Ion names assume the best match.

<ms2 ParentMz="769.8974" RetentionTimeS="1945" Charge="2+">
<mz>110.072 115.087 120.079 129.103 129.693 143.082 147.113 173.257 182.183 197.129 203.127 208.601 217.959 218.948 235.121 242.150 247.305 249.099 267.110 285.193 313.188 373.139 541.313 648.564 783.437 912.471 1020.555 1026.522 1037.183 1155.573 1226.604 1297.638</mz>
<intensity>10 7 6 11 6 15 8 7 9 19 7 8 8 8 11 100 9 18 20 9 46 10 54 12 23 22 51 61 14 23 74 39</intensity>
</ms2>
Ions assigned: H immonium = 110.072, a2 = 115.087, y1-H2O = 129.103, b2 = 143.082, y1 = 147.113, b3 = 242.150, a4 = 285.193, b4 = 313.188, int(ENE) = 373.139, y5 = 541.313, y7 = 783.437, y8 = 912.471, y9 = 1026.522, y10 = 1155.573, y11 = 1226.604, y12 = 1297.638
First choice: AAVAAENEEIGSHIK [very strong, 99%]
Molecular formula: C65H107N19O24 | Monoisotopic mass: 1537.7736 Da | Matched intensity: 71% | Protein: Talin-1 (TLN1, Q9Y490) | Position in protein: 1903-1917 | Observed mass: 1537.780 Da

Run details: organism=Homo sapiens. For these spectra the fragmentation method was HCD.